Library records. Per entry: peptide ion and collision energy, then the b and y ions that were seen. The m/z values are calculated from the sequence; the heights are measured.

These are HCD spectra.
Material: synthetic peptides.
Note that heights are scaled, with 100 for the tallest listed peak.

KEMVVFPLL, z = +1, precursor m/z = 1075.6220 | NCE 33
245.1860	6	y2
258.1448	46	b2
342.2387	59	y3
389.1853	40	b3
488.2537	71	b4
489.3072	46	y4
587.3221	73	b5
734.3906	100	b6
831.4433	10	b7
944.5274	10	b8

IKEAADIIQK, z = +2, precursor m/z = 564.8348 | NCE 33
147.1128	21	y1
242.1863	16	b2
371.2289	9	b3
388.2554	10	y3
442.2660	7	b4
687.4036	24	y6
758.4407	7	y7
887.4833	100	y8
982.5568	5	b9

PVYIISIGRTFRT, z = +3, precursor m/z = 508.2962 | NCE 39
120.0655	2	y1
197.1284	58	b2
276.1666	3	y2
360.1918	16	b3
369.2063	10	y6²⁺
423.2350	6	y3
425.7483	4	y7²⁺
469.2643	12	y8²⁺
473.2758	2	b4
524.2827	6	y4
525.8063	31	y9²⁺
582.3484	34	y10²⁺
663.8801	100	y11²⁺
680.3839	1	y5
713.4142	36	y12²⁺
737.4053	2	y6
937.5214	3	y8
1050.6055	3	y9

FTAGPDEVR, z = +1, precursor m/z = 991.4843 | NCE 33
175.1190	52	y1
274.1874	78	y2
403.2299	100	y3
589.2617	5	b6
615.3097	8	y5
672.3311	14	y6
718.3043	8	b7
743.3682	13	y7
817.3727	5	b8
844.4159	6	y8

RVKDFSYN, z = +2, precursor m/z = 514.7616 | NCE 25
133.0608	62	y1
296.1241	50	y2
448.7349	100	b7²⁺
499.2987	38	b4
646.3671	25	b5
733.3992	62	b6
896.4625	75	b7

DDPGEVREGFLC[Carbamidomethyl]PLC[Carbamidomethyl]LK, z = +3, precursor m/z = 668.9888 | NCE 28
147.1128	8	y1
231.0612	28	b2
260.1969	4	y2
315.6858	12	y5²⁺
395.7011	16	y6²⁺
420.2275	8	y3
551.7437	4	b10²⁺
630.3643	76	y5
696.8600	8	y11²⁺
746.3942	32	y12²⁺
790.3950	28	y6
810.9155	16	y13²⁺
839.4262	68	y14²⁺
887.9526	100	y15²⁺
903.4791	8	y7
1102.4800	4	b10

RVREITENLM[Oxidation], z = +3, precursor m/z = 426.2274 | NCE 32
166.0532	37	y1
206.6426	1	b3²⁺
271.1639	3	b4²⁺
279.1373	5	y2
327.7059	2	b5²⁺
378.2298	5	b6²⁺
442.7511	34	b7²⁺
499.7725	100	b8²⁺
556.3146	8	b9²⁺
884.4948	1	b7
998.5378	5	b8

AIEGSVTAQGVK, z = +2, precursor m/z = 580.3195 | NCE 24
147.1128	9	y1
185.1284	58	b2
246.1812	1	y2
303.2027	10	y3
314.1711	19	b3
371.1925	5	b4
431.2613	6	y4
458.2245	6	b5
488.2589	34	y10²⁺
502.2984	16	y5
544.8010	7	y11²⁺
557.2930	4	b6
603.3461	40	y6
658.3406	2	b7
702.4145	20	y7
789.4465	16	y8
846.4680	66	y9
857.4363	2	b9
975.5106	100	y10
1013.5262	3	b11

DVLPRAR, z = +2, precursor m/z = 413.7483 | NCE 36
175.1190	44	y1
215.1026	72	b2
246.1561	17	y2
250.1586	61	y4²⁺
306.7007	44	y5²⁺
356.2348	100	y6²⁺
402.2572	4	y3
499.3099	67	y4
581.3406	7	b5
612.3940	15	y5

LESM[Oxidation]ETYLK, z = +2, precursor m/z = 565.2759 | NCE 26
147.1128	16	y1
243.1339	53	b2
260.1969	6	y2
330.1660	3	b3
400.6966	1	y6²⁺
423.2602	6	y3
444.2126	15	y7²⁺
508.7339	2	y8²⁺
524.3079	6	y4
653.3505	10	y5
800.3859	7	y6
870.3550	2	b7
887.4179	100	y7
1016.4605	21	y8